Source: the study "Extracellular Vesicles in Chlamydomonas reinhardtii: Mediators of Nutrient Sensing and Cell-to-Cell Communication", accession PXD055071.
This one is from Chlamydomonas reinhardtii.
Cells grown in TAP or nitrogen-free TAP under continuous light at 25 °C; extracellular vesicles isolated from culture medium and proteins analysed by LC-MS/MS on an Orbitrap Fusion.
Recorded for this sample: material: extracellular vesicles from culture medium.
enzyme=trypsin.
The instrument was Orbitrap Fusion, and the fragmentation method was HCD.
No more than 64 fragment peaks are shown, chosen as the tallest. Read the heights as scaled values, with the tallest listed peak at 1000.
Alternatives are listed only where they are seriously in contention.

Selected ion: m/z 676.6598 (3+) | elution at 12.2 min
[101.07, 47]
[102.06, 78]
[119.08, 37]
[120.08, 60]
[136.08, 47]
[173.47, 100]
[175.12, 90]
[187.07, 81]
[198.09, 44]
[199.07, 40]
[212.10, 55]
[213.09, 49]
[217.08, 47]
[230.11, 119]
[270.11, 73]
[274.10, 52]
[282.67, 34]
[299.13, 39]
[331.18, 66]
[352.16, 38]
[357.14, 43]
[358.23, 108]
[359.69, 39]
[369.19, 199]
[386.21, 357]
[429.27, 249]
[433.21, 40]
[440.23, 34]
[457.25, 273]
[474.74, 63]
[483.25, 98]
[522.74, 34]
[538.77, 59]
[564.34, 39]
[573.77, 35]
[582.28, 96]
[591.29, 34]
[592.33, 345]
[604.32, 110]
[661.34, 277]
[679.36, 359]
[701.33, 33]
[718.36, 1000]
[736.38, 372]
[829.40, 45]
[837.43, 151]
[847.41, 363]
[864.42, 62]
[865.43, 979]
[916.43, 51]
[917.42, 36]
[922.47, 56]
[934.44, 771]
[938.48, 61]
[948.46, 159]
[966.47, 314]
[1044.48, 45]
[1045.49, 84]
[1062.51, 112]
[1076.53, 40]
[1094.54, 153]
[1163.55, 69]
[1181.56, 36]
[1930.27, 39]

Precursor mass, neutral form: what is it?
2026.958 Da; that is (m/z − 1.00728) times 3.

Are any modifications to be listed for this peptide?
Yes, the peptide carries a TMT 6/10/11-plex tag on the N-terminus.

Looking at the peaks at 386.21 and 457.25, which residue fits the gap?
The two peaks differ by 71.04; this matches alanine (A), residue mass 71.04.

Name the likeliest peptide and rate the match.
1. [TMT6plex]-QAYSGETQSEGGFAPNR, probability 0.99

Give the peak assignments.
- y7, 718.36
- b6, 865.43
- y9, 934.44
- b5, 736.38
- y8, 847.41
- b4, 679.36
- y3, 386.21
- b3, 592.33
- b7, 966.47
- y6, 661.34
- y4, 457.25
- b2, 429.27
- y3-17, 369.19
- b7-18, 948.46
- b8, 1094.54
- a6, 837.43
- TQ internal, 230.11
- y10, 1062.51
- y5, 604.32
- b1, 358.23
- y11(2+), 582.28
- y1, 175.12
- GE internal, 187.07
- imm(E), 102.06
- y11, 1163.55
- y6(2+), 331.18
- a7, 938.48
- imm(F), 120.08
- PN internal, 212.10
- SGE internal, 274.10
- y9-18, 916.43
- SE internal, 217.08
- imm(Q), 101.07
- imm(Y), 136.08
- y10-18, 1044.48
- y8-18, 829.40
- SE-18 internal, 199.07
- b8-18, 1076.53
- y7(2+), 359.69
- a3, 564.34
- b9, 1181.56
- y9-17, 917.42
- y4-17, 440.23
- y10-18(2+), 522.74
- y7-17, 701.33

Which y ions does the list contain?
y1, y3, y4, y5, y6, y7, y8, y9, y10 and y11.